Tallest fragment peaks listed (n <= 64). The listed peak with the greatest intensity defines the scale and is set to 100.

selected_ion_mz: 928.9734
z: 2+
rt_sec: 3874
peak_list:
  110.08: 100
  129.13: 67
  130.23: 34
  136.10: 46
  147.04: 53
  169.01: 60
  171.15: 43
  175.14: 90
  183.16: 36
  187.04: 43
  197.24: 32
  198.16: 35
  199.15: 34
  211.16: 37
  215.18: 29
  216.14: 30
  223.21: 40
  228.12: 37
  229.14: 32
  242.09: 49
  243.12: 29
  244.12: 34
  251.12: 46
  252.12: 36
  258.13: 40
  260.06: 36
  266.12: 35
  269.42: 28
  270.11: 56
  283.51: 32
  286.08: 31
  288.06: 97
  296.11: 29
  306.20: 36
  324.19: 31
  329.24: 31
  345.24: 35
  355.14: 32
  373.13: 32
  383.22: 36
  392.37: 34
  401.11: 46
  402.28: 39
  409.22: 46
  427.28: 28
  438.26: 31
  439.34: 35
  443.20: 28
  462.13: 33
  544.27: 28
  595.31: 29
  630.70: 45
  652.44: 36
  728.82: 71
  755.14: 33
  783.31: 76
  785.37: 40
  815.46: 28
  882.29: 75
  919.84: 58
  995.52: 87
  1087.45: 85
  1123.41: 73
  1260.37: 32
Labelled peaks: 175.14 is y1 +R, 409.22 is y3 +AY, 595.31 is y5 +GE, 783.31 is y7 +GM, 882.29 is y8 +V, 995.52 is y9 +I, 1123.41 is y10 +Q, 1260.37 is y11 +H, 728.82 is y13++ +PV, 785.37 is y14++ +L, 187.04 is b2 +[Acetyl]-SG, 288.06 is b3 +T, 401.11 is b4 +L, 169.01 is b2-H2O, 270.11 is b3-H2O, 383.22 is b4-H2O, 260.06 is a3, 919.84 is parent-H2O++, 110.08 is imm(H), 136.10 is imm(Y)
Likeliest peptide: [Acetyl]-SGTLPVHQIVGMGEAYR
Est. probability: 90%
PTMs: acetylation on the N-terminus
Elemental formula: C81H129N23O25S
Explained intensity: 43%
Neutral mass: 1855.932 Da
Order not shown by the fragments: S1-G2, P5-V6, G11-M12, G13-E14, A15-Y16

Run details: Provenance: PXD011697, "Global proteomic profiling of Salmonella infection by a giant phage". The sample material stems from Salmonella phage SPN3US. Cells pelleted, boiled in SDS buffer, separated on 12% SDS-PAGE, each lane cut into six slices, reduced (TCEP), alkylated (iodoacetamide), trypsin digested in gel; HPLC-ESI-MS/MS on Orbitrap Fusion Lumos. The sample: material: cells; medium: M9CA medium with glucose. Protease used: trypsin. The mass spectrometer was Orbitrap Fusion Lumos. The fragment scans are low resolution (about ±0.5 m/z).